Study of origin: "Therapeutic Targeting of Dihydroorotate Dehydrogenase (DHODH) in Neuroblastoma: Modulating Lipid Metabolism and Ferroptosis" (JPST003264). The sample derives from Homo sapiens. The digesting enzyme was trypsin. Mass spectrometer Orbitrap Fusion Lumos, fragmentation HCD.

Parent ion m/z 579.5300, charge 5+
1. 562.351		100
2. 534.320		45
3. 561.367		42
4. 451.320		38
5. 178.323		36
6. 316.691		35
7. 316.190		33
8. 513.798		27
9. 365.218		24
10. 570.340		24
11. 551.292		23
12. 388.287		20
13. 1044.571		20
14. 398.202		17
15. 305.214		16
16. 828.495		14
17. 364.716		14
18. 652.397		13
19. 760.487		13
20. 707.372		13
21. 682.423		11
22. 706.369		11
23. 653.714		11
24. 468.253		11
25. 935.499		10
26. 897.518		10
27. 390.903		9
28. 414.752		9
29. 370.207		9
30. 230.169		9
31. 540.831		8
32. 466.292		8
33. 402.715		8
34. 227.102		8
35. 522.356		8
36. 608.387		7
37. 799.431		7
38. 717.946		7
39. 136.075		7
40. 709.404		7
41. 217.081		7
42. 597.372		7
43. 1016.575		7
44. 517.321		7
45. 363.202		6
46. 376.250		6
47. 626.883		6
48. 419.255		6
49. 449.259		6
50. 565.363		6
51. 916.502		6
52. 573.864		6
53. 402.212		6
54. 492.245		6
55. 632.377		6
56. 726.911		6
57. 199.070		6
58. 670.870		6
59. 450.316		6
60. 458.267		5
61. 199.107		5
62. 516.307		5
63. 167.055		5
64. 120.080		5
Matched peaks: 305.214: tag ion; 376.250: b1; 451.320: y1; 468.253: y5++; 513.798: b7++; 562.351: y2-H2O; 570.340: b8++; 626.883: b9++; 653.714: b12+++; 709.404: y3; 760.487: b5; 935.499: y5
Candidate sequences:
#1 (+304.21)-ALTVAHELLC(+57.02)NK(+304.21)PEEEK(+304.21) (confidence 99%)
PTMs: a TMTpro tag on the N-terminus, carbamidomethylation on C10, a TMTpro tag on K12 and a TMTpro tag on K17
Matched intensity: 30%
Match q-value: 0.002
Protein match: CCAAT/enhancer-binding protein zeta (CEBPZ, Q03701)
Residues: 365-381
Organism: Homo sapiens
Neutral mass: 2892.614 Da